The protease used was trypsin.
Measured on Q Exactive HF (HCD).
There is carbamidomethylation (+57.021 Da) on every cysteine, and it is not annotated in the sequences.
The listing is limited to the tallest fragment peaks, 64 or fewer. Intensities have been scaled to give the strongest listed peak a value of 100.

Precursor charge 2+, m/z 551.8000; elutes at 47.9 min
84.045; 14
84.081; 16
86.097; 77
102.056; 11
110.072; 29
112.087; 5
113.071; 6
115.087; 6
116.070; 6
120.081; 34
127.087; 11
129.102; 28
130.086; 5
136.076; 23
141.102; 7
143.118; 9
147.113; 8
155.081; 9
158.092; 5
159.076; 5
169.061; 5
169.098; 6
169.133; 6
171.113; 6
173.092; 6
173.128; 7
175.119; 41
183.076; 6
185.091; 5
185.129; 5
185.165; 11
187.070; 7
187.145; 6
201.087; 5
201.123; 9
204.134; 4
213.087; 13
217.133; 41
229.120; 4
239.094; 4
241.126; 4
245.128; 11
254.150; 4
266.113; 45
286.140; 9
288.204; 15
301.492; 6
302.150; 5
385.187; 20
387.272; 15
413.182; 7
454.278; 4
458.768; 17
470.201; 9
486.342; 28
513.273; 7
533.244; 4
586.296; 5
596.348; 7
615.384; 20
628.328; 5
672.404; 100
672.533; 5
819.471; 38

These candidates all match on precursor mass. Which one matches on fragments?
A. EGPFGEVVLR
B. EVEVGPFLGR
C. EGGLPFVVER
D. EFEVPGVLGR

Chosen: A (EGPFGEVVLR).

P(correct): 99%
Peak labels: 175.119 is y1, 288.204 is y2, 387.272 is y3, 486.342 is y4, 615.384 is y5, 672.404 is y6, 819.471 is y7, 458.768 is y8^2, 187.070 is b2, 158.092 is y1-NH3, 169.061 is b2-H2O, 266.113 is b3-H2O, 413.182 is b4-H2O, 470.201 is b5-H2O, 102.056 is a1, 159.076 is a2, 127.087 is internal GP-CO, 155.081 is internal GP, 201.123 is internal EV-CO, 217.133 is internal PF-CO, 229.120 is internal EV, 245.128 is internal PF, 286.140 is internal GEV, 302.150 is internal GPF, 84.045 is immonium E-H2O, 86.097 is immonium L/I, 112.087 is immonium R-NH3, 120.081 is immonium F